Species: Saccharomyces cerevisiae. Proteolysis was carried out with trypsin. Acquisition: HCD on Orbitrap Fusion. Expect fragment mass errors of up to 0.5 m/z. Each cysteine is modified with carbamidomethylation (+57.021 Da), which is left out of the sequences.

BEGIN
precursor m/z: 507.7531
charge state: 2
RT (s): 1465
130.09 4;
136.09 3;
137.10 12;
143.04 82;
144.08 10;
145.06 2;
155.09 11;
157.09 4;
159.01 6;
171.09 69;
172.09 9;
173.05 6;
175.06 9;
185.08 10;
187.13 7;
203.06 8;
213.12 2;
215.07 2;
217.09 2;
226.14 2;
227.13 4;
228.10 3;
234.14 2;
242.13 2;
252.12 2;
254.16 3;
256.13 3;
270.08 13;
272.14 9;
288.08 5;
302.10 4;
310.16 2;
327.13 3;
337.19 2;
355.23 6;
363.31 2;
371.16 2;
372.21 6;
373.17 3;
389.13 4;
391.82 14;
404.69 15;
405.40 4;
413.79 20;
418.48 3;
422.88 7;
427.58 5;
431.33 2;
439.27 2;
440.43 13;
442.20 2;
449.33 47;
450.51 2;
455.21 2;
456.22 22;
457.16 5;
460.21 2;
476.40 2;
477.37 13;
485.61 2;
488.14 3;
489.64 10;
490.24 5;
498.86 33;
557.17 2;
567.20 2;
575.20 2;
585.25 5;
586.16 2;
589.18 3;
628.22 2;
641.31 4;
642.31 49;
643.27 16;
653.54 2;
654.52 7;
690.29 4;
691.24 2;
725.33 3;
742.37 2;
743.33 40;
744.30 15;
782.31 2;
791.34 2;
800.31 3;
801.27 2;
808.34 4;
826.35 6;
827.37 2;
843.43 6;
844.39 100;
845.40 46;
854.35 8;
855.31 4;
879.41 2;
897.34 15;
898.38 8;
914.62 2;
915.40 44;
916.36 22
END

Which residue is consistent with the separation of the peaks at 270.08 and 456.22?
A residue mass of 186.08, that of tryptophan (W), matches the observed gap of 186.14.

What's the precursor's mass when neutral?
1013.492 Da; that is (m/z − 1.00728) times 2.

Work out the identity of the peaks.
y1 +K(+8) 155.09, y2 +D 270.08, y3 +W 456.22, y4 +E 585.25, y5 +G 642.31, y6 +T 743.33, y7 +T 844.39, y8 +A 915.40, b2 +VA 171.09, b3 +T 272.14, y1-H2O 137.10, y2-H2O 252.12, y3-NH3 439.27, y4-H2O 567.20, y6-H2O 725.33, y7-H2O 826.35, y7-H2O++ 413.79, y8-H2O 897.34, y8-H2O++ 449.33, b3-H2O 254.16, b4-H2O 355.23, a2 143.04, precursor-H2O++ 498.86, immonium W 159.01, y3 isotope 457.16, y4 isotope 586.16, y5 isotope 643.27, y6 isotope 744.30, y7 isotope 845.40, y8 isotope 916.36

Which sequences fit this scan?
{"VATTGEWDK(+8)": 0.99}

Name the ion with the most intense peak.
The signal at m/z 844.39 is annotated y7: the last 7 residues (TTGEWDK), charge 1+.

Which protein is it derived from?
Pyruvate decarboxylase isozyme 1 (PDC1, P06169), residues 512 to 520.